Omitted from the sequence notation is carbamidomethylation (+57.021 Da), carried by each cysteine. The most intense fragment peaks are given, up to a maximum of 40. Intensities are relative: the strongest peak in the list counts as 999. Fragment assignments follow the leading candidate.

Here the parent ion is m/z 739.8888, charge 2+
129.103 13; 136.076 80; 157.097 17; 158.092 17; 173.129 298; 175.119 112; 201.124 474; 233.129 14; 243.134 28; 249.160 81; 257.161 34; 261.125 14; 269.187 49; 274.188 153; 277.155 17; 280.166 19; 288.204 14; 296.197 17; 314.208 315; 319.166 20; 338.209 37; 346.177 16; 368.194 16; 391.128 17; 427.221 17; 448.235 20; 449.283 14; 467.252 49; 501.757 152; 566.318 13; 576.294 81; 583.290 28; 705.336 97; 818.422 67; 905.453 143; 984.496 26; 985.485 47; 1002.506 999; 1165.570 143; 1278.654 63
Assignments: y_1 +R (175.119); y_2 +I (288.204); y_3 +C (448.235); y_4 +Q (576.294); y_5 +E (705.336); y_6 +I (818.422); y_7 +S (905.453); y_8 +P (1002.506); y_8 2+ (501.757); y_9 +Y (1165.570); y_9 2+ (583.290); y_10 +L (1278.654); b_2 +SI (201.124); b_3 +L (314.208); y_1-NH3 (158.092); y_8-H2O (984.496); y_8-NH3 (985.485); b_3-H2O (296.197); a_2 (173.129); int(YP-CO) (233.129); int(IE) (243.134); int(LY-CO) (249.160); int(YP) (261.125); int(LY) (277.155); int(PSIE) (427.221); immonium Y (136.076)
ID: SILYPSIEQCIR
Conf.: confident
Alternative assignments: nothing close
Elemental formula: C65H107N17O20S
Monoisotopic mass: 1477.7599 Da
Share of listed intensity explained: 88%
Order not fixed by the main ion series: S1-I2

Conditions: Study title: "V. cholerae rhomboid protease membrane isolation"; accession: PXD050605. In terms of species, the sample is from Vibrio cholerae O1 biovar El Tor str. N16961. Sample conditions: strain: N16961; material: membrane fraction; fraction: gel band 10. The protease used was trypsin. MS used: Orbitrap Fusion Lumos.